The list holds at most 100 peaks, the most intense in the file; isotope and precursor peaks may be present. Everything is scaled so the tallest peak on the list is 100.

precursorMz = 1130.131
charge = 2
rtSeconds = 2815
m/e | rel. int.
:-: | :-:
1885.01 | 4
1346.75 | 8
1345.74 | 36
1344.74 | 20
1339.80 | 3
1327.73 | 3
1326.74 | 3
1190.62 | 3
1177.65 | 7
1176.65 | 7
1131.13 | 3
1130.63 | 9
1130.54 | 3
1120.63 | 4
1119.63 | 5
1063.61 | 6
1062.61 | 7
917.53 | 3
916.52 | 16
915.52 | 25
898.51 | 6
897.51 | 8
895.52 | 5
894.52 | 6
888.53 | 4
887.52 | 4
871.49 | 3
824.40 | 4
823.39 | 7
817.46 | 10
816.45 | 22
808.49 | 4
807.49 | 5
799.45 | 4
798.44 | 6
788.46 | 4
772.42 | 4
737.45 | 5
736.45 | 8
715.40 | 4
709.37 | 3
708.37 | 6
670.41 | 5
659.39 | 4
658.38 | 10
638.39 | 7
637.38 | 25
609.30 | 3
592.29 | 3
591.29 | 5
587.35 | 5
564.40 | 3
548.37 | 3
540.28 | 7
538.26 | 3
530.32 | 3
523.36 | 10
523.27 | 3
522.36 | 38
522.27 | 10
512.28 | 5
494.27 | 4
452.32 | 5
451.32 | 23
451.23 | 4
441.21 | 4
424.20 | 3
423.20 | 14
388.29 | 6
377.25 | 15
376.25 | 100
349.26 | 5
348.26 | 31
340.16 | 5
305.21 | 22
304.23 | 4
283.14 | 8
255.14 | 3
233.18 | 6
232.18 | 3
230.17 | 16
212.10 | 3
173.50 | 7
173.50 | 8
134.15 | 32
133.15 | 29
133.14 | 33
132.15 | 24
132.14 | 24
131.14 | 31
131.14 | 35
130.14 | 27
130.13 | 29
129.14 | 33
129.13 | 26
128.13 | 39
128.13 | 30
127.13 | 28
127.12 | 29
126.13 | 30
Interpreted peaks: 126.13 reporter ion; 127.12 reporter ion; 127.13 reporter ion; 128.13 reporter ion; 128.13 reporter ion; 129.13 reporter ion; 129.14 reporter ion; 130.13 reporter ion; 130.14 reporter ion; 131.14 reporter ion; 131.14 reporter ion; 132.14 reporter ion; 132.15 reporter ion; 133.14 reporter ion; 133.15 reporter ion; 134.15 reporter ion; 212.10 int(PGG); 283.14 int(PGGA); 305.21 tag ion; 340.16 int(PGGAG); 348.26 a1; 349.26 a1 isotope; 376.25 b1; 377.25 b1 isotope; 441.21 int(PGGAGT); 451.23 int(PAGGPA); 451.32 y1; 452.32 y1 isotope; 522.36 y2; 523.36 y2 isotope; 530.32 b3; 587.35 b4; 637.38 y3; 638.39 y3 isotope; 658.38 b5; 659.39 b5 isotope; 715.40 b6; 736.45 y4; 737.45 y4 isotope; 788.46 a7; 798.44 b7-H2O; 799.45 b7-H2O isotope; 807.49 y5; 808.49 y5 isotope; 816.45 b7; 817.46 b7 isotope; 887.52 a8; 888.53 a8 isotope; 894.52 y6; 895.52 y6 isotope; 897.51 b8-H2O; 898.51 b8-H2O isotope; 915.52 b8; 916.52 b8 isotope; 917.53 b8 2nd isotope; 1062.61 y8; 1063.61 y8 isotope; 1119.63 y9; 1120.63 y9 isotope; 1176.65 y10; 1177.65 y10 isotope; 1326.74 y12-H2O; 1327.73 y12-H2O isotope; 1344.74 y12
Peptide candidates:
#1 [TMTpro]-APGGAGTVPAGGPASAVDAK[TMTpro] (confidence 0.99)
Modified residues: a TMTpro tag on the N-terminus and a TMTpro tag on K20 | Monoisotopic mass: 2258.2516 Da | Order not fixed by the main ion series: P2-G3, P9-A10, P13-A14

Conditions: Taxon: Rattus norvegicus. Experimental condition: material: whole brain. The peptides result from digestion with trypsin. Fragmentation: HCD; instrument: Orbitrap Fusion.